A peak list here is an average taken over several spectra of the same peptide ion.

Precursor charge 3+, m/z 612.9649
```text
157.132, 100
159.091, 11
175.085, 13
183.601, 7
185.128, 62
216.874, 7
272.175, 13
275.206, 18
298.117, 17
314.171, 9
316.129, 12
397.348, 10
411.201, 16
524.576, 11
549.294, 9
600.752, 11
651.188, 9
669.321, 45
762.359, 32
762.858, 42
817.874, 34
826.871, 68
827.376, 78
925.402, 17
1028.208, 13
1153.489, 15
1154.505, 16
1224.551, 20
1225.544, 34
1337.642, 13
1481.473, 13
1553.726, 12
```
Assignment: ALEWLADIW[Oxidation]W[Oxidation]DDKK[Oxidation] (very likely)
Chemical formula: C86H121N19O26; Calculated monoisotopic mass: 1835.8730 Da; Share of listed intensity explained: 71%
Peaks accounted for:
- a2, 157.132
- imm W, 159.091
- b2, 185.128
- int(EW-H2O), 298.117
- b3, 314.171
- int(EW), 316.129
- y10^2, 669.321
- y11^2, 762.359
- y11^2+i, 762.858
- y12-H2O^2, 817.874
- y12^2, 826.871
- y12^2+i, 827.376
- y6, 925.402
- y9, 1224.551
- y10, 1337.642

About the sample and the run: Fragment ions were generated by HCD.